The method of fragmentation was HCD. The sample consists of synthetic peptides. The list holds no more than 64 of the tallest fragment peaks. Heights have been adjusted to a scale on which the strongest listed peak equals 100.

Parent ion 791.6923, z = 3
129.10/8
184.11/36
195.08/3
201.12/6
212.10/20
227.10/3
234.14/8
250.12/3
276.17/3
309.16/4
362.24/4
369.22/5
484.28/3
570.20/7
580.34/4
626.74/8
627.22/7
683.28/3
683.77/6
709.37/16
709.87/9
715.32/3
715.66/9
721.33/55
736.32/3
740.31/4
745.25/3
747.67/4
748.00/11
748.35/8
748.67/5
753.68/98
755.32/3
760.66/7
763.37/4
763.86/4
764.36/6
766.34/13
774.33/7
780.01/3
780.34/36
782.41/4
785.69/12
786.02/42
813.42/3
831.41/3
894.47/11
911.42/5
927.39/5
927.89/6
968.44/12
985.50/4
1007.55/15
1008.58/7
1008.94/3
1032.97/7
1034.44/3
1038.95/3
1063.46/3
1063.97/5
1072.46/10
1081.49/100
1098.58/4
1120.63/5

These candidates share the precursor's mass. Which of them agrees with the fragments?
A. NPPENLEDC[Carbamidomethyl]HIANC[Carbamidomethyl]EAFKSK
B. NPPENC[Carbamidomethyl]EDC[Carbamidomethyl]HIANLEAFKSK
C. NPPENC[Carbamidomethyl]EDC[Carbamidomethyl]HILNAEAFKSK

C.

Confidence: 99%
Labelled peaks:
| m/z | ion |
|---|---|
| 129.10 | y1-H2O |
| 184.11 | a2 |
| 195.08 | b2-NH3 |
| 212.10 | b2 |
| 227.10 | PE internal |
| 234.14 | y2 |
| 276.17 | FK internal |
| 309.16 | b3 |
| 362.24 | y3 |
| 580.34 | y5 |
| 627.22 | b10++ |
| 683.77 | b11++ |
| 709.37 | y6 |
| 721.33 | y18+++ |
| 740.31 | b12++ |
| 745.25 | PENC[Carbamidomethyl]ED internal |
| 753.68 | y19+++ |
| 785.69 | prec-H2O+++ |
| 786.02 | prec-NH3+++ |
| 831.41 | y14++ |
| 894.47 | y8 |
| 911.42 | y15++ |
| 968.44 | y16++ |
| 1007.55 | y9 |
| 1032.97 | y17++ |
| 1081.49 | y18++ |
| 1120.63 | y10 |